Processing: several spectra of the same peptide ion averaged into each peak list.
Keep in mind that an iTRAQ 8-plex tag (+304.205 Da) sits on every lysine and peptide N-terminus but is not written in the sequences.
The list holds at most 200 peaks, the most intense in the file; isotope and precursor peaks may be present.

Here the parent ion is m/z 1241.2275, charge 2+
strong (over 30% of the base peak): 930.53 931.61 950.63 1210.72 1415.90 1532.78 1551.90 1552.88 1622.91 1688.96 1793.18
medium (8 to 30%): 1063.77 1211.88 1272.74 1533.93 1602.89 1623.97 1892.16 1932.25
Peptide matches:
1. GVEVGLAHGFFLVGPFVK, high
Mods: only the fixed ones | Formula: C106[13C]14H185N27[15N]2O27 | Intensity explained: 75% | Backbone bonds with an ion: 8 of 17 | Source protein: Photosystem I reaction center subunit XI, chloroplastic (PSAL, Q9SUI4) | Stretches of unproven order: G1-E3, G5-L6, H8-F10, V13-F16, V17-K18
Peak identities:
930.53: b7
1551.90: y11
1552.88: y11 iso1
950.63: y6
1793.18: y14
1622.91: y12
1210.72: y8
931.61: b7 iso1
1063.77: y7
1211.88: y8 iso1
1623.97: y12 iso1
1602.89: a13
1892.16: y15
1932.25: b16

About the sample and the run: Organism of origin: Arabidopsis thaliana. How were the ions fragmented? By CID. Fragment masses are of low resolution, good to about 0.5 m/z.